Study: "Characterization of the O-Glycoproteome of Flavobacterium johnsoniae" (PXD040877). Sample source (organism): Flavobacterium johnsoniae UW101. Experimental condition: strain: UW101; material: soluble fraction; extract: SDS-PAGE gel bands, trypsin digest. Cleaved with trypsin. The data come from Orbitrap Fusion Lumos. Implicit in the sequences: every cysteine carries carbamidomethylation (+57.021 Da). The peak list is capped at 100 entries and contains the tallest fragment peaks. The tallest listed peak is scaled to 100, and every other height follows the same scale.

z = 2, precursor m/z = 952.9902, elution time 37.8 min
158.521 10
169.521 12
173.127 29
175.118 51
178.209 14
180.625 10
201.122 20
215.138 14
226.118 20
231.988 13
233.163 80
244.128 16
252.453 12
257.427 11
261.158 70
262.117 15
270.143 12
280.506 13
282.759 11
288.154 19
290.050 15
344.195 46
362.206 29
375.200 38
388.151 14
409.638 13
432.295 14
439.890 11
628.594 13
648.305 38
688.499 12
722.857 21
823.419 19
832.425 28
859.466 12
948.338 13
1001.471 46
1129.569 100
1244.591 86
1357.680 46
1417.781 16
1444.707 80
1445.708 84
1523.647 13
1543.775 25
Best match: not identified
Neutral mass: 1903.966 Da